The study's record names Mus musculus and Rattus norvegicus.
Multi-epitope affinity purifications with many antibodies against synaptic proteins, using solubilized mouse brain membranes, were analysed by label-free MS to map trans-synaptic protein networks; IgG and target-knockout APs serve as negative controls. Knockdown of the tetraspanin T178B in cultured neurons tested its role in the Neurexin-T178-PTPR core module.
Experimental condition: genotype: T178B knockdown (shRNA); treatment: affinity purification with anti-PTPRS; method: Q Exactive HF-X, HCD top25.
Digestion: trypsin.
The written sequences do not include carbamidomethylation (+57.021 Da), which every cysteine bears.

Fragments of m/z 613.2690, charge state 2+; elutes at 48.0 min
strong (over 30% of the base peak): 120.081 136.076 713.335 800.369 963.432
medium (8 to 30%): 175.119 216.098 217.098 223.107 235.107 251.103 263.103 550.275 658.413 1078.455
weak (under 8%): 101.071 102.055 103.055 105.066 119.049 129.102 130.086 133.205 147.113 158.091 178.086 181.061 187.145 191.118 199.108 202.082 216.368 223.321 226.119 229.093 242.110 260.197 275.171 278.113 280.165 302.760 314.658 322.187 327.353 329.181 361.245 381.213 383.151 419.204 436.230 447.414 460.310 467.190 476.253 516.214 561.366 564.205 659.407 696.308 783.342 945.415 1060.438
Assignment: FDYSYNNFR, probability 99%
Mods: none
Chemical formula: C57H72N14O17
Monoisotopic mass: 1224.5200 Da
Error: +2.8 ppm
Backbone bonds with an ion: 8 of 8
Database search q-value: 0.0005
Measured neutral mass: 1224.523 Da
Residues the ladder does not order: none
Annotated peaks: immonium F 120.081, immonium Y 136.076, y1-NH3 158.091, y1 175.119, int. YS-CO 223.107, int. NN 229.093, a2 235.107, int. YS 251.103, b2 263.103, int. YN 278.113, y2 322.187, y3-NH3 419.204, y3 436.230, y4 550.275, y5-NH3 696.308, y5 713.335, y6-NH3 783.342, y6 800.369, y7-H2O 945.415, y7 963.432, y8 1078.455